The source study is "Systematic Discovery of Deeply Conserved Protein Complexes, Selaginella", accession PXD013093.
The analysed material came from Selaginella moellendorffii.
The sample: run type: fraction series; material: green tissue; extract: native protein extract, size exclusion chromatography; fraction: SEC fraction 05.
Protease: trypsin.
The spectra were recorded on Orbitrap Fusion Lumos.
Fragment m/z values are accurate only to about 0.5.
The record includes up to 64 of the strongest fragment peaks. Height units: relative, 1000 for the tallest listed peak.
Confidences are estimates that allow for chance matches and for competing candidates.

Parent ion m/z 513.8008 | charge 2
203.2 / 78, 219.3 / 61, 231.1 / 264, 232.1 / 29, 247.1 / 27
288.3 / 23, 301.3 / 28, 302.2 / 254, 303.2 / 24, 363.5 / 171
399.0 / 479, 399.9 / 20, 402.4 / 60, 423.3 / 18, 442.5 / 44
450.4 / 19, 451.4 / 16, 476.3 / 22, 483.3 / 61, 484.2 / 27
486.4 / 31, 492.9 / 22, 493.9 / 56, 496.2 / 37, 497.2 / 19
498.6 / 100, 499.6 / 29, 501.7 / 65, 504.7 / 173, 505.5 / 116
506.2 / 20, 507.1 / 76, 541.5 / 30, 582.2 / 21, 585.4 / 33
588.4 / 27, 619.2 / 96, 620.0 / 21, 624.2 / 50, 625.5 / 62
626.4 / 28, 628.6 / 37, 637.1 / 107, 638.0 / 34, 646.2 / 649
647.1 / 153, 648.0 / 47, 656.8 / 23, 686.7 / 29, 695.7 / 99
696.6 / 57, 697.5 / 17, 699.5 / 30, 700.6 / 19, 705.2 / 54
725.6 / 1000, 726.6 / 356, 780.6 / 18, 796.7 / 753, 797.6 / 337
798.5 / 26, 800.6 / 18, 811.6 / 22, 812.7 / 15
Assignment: TEAPLLNLR - high, 98%
Modified residues: none | Chemical formula: C45H79N13O14 | Theoretical neutral mass: 1025.5869 Da | Error: +0.1 ppm | Matched intensity: 61% | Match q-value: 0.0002
What each peak is:
203.2,a2
231.1,b2
288.3,y2
302.2,b3
363.5,y6^2+
399.0,y7^2+
402.4,y3
504.7,prec-H2O^2+
625.5,b6
626.4,b6 M+1
628.6,y5
725.6,y6
726.6,y6 M+1
796.7,y7
797.6,y7 M+1